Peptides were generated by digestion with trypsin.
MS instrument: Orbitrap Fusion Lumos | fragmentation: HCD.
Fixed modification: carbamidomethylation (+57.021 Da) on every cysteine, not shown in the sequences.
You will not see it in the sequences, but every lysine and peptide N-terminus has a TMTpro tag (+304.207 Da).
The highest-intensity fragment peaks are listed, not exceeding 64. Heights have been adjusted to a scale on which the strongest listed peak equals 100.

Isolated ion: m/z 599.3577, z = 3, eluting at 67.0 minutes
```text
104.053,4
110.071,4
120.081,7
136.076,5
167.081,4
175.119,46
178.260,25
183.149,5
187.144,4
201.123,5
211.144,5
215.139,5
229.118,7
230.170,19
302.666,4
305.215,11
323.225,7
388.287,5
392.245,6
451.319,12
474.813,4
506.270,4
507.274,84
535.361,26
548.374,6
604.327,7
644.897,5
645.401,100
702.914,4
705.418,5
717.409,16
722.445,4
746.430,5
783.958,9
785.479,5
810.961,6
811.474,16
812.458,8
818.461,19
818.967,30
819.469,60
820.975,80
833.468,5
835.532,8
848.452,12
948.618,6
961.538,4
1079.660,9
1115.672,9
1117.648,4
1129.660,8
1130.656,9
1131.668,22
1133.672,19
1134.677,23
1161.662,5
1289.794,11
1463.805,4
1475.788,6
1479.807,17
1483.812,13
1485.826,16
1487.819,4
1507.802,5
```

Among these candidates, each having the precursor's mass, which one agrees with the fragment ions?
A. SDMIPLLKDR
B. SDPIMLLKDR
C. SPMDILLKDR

(B)
Matches (b and y ions) = 13 for A, 16 for B and 10 for C.

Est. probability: 0.99
Fragment annotation: 645.401 is y8++ | 507.274 is b2 | 175.119 is y1 | 811.474 is b9++ | 717.409 is b4 | 848.452 is b5 | 305.215 is tag ion | 1289.794 is y8 | 1079.660 is y6 | 835.532 is y4 | 604.327 is b3 | 392.245 is b1 | 948.618 is y5 | 705.418 is y3-NH3 | 702.914 is y9++ | 961.538 is b6 | 722.445 is y3 | 104.053 is imm. M | 474.813 is y5++